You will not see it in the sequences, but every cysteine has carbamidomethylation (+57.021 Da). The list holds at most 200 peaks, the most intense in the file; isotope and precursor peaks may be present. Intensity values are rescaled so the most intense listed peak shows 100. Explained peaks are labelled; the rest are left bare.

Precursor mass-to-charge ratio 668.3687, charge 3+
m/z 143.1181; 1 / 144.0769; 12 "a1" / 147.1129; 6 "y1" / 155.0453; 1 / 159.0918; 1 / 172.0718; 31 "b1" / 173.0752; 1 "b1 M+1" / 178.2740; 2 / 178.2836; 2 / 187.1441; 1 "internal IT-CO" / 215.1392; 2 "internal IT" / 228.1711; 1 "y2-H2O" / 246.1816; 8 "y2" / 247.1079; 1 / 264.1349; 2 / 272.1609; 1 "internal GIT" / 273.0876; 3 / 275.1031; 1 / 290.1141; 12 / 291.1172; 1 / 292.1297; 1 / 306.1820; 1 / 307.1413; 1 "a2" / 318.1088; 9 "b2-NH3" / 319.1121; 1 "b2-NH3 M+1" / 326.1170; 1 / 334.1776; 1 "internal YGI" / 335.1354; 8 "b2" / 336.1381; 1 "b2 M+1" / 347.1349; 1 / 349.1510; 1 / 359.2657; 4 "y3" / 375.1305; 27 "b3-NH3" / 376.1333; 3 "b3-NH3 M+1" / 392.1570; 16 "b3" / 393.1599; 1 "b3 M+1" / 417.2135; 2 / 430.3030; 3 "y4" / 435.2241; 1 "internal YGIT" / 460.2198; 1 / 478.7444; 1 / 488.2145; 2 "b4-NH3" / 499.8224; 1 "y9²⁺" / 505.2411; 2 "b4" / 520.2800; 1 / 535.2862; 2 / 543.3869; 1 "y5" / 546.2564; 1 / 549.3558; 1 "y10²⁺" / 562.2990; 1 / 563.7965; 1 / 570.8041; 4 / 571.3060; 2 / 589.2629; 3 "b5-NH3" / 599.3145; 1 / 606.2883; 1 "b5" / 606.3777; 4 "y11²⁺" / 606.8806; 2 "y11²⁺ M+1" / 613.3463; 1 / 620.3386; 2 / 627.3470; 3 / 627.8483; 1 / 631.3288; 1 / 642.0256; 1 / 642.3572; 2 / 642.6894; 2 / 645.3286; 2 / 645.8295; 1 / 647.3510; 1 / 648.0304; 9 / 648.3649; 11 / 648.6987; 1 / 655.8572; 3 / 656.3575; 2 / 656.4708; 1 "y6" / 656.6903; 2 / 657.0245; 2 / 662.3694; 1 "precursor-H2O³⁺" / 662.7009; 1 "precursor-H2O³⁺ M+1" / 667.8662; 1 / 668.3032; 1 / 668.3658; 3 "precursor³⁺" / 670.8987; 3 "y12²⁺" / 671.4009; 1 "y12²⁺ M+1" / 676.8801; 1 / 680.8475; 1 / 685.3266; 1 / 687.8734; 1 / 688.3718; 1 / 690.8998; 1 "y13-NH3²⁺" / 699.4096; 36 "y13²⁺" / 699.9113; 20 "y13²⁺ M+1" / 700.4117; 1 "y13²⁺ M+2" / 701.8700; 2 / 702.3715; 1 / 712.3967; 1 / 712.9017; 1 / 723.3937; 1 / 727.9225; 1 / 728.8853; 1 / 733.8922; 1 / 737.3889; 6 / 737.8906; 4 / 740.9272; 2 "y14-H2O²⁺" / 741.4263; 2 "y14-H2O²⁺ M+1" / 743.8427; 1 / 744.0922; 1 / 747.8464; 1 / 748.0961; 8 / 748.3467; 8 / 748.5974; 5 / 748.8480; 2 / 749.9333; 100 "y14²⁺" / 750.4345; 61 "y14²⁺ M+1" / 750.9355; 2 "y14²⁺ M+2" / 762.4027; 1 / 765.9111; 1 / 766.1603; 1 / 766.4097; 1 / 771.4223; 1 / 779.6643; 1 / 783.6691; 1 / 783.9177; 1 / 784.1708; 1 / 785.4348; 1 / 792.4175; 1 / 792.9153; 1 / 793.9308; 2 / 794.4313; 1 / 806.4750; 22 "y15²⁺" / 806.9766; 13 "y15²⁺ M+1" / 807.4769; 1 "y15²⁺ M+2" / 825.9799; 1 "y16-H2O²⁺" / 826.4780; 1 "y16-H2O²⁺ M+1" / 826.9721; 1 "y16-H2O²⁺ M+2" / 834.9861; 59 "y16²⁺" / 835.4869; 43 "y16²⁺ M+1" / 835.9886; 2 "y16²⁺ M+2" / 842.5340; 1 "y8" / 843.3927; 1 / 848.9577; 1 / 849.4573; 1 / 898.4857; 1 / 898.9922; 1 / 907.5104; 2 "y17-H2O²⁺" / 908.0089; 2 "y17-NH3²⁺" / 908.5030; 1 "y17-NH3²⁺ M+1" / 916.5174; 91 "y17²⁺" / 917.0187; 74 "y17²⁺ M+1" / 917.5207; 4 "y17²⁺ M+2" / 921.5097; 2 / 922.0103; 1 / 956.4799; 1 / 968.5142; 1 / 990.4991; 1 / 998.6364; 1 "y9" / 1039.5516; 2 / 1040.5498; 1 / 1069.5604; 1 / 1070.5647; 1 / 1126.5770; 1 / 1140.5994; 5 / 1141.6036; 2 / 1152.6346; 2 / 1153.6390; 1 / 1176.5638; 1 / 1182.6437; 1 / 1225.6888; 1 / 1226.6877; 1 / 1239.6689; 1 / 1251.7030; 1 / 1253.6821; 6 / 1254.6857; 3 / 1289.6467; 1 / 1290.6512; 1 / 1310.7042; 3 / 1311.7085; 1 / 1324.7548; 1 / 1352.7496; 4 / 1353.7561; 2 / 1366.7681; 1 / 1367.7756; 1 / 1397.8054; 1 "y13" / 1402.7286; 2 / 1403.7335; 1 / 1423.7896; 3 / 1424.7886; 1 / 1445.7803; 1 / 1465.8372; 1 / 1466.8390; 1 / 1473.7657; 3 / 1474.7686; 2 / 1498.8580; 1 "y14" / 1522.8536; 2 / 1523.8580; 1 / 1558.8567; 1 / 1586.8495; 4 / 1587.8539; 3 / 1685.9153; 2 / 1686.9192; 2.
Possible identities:
1) (+43.01)-QYGITGENVRGELLALVK | favoured, 75%
2) anything else | outside chance, 25%
Measured neutral mass: 2002.084 Da

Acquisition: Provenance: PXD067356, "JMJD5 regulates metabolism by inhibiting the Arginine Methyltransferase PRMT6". Species listed for the study: Homo sapiens and Mus musculus. Sample details: genotype: JMJD5 catalytically dead mutant. Proteolytic enzyme: trypsin. For these measurements the instrument was Orbitrap Fusion Lumos and fragmentation was done by HCD.